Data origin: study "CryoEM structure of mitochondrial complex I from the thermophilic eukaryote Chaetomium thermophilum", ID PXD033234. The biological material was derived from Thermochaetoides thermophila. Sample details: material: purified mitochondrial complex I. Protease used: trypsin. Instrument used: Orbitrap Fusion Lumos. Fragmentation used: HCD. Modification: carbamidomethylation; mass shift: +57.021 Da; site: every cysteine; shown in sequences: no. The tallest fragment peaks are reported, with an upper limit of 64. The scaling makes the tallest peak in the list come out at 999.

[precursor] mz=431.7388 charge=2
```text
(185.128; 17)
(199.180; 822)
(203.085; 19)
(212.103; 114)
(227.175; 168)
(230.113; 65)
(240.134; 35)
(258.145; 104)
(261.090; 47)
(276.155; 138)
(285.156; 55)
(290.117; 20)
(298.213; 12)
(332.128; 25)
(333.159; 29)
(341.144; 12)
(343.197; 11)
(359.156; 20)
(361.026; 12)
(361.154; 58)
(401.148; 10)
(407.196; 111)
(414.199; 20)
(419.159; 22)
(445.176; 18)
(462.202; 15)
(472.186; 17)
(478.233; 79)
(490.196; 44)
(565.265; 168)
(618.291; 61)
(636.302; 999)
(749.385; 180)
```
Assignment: LIASAMEK
Est. probability: 99%
Next best: none
Precursor error: +0.1 ppm
Cleavages seen: 6 of 7
Measured neutral mass: 861.463 Da
Residues the ladder does not order: E7-K8
Matched peaks: y6 636.302, a2 199.180, y7 749.385, b2 227.175, y5 565.265, y2 276.155, ASA-H2O internal 212.103, y3 407.196, y2-H2O 258.145, y4 478.233, ASA internal 230.113, y6-H2O 618.291, ASAM internal 361.154, ME internal 261.090, AME internal 332.128, SAME internal 419.159, SAM internal 290.117, AM internal 203.085, IA internal 185.128, b3 298.213, IASA internal 343.197